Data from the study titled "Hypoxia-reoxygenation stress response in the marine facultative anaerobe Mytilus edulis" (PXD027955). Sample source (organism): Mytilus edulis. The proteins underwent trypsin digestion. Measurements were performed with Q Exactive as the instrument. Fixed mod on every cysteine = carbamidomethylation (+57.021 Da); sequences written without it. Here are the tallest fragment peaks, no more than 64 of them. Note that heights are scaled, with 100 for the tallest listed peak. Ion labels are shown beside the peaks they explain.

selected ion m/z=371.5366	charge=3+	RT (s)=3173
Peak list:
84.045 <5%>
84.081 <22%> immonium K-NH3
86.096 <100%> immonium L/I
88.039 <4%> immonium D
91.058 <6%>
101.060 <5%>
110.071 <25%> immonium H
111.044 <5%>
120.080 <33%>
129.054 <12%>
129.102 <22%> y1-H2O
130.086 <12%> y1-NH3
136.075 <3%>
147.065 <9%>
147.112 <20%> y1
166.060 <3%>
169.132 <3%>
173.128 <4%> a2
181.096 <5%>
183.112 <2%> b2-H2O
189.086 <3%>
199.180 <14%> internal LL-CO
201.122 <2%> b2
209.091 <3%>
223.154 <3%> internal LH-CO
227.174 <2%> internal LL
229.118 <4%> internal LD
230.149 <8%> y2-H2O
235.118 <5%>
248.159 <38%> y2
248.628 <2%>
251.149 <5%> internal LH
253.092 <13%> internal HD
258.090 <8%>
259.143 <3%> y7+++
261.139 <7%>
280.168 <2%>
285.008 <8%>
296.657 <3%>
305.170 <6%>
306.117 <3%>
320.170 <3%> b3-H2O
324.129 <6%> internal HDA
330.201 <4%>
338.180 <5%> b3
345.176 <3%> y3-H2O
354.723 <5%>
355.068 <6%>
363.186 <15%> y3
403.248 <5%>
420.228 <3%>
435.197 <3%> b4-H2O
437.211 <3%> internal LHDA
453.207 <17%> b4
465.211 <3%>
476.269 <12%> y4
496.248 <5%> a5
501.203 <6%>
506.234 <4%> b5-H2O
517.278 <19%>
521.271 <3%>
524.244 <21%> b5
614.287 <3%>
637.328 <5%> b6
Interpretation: SLHDALLDTK
ID confidence: 99%
Chemical formula: C48H81N13O17
Theoretical neutral mass: 1111.5873 Da
Share of listed intensity explained: 68%
Backbone bonds with an ion: 8 of 9
Organism: Mytilus edulis
Order not fixed by the main ion series: S1-L2